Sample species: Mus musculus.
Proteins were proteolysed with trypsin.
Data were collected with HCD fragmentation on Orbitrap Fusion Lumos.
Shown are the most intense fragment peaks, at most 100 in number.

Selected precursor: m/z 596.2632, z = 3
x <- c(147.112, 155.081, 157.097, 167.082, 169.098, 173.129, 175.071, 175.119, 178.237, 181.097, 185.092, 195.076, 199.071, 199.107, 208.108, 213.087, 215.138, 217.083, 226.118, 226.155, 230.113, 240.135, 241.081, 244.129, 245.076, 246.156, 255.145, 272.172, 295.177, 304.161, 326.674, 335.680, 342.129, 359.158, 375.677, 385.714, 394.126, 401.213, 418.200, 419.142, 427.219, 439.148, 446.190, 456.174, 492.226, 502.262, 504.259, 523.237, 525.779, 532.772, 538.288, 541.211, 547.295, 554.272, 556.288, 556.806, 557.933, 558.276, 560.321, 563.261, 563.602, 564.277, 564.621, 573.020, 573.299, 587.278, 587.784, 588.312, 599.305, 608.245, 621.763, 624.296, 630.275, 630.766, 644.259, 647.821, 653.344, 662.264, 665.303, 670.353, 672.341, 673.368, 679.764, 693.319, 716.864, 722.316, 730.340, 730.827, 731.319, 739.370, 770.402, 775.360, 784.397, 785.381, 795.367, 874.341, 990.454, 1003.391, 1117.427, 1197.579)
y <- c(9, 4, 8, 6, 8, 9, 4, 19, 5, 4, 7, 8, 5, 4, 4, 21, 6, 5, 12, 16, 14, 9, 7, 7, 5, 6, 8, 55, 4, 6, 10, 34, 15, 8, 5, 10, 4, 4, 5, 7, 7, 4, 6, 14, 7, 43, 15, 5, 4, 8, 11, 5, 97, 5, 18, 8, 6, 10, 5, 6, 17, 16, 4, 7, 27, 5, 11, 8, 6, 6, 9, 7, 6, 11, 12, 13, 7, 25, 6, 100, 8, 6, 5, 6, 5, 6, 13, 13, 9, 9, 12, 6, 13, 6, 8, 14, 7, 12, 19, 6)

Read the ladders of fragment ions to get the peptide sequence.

The neutral mass is 1785.768 Da for the 3+ precursor at m/z 596.2632.

y series from the C-terminal end, starting value H2O + H+ (19.018):
y1 175.119: +156.101 = R
y2 272.172: +97.053 = P
y3 401.213: +129.041 = E
y4 502.262: +101.049 = T
y5 573.299: +71.037 = A
y6 670.353: +97.054 = P
y7 784.397: +114.044 = N
Spacing between the final y ion and MH+: 1002.38 = an unassigned stretch

b series | from N-terminus | start H+ (1.007):
b2 244.129: +243.122 = a gap consistent with D + K, or R + S
b3 359.158: +115.029 = D
b4 446.190: +87.032 = S
b6 662.264: +216.074 = a gap consistent with D + T, or E + S
b8 874.341: +212.077 = a gap consistent with D + P
b9 1003.391: +129.050 = E
b10 1117.427: +114.036 = N

Together the steps give {243.122}DS{216.074}{212.077}ENPATEPR, with each open stretch written as its mass.

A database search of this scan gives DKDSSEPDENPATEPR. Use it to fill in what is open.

243.122 = DK (calculated 243.122)
216.074 = SE (calculated 216.075)
212.077 = PD (calculated 212.080)
The whole peptide comes to 1785.765 Da, against 1785.768 measured.

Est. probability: 99%
Matched peaks: y1 = 175.119; b2-H2O = 226.118; b2 = 244.129; y2-NH3 = 255.145; y2 = 272.172; y6-H2O++ = 326.674; y6++ = 335.680; b3-NH3 = 342.129; b3 = 359.158; y3 = 401.213; int. DSSE = 419.142; b4 = 446.190; int. PDEN = 456.174; y4 = 502.262; y10++ = 563.261; y5 = 573.299; b6-H2O = 644.259; b6 = 662.264; y6 = 670.353; y7 = 784.397; b8 = 874.341; b9 = 1003.391; b10 = 1117.427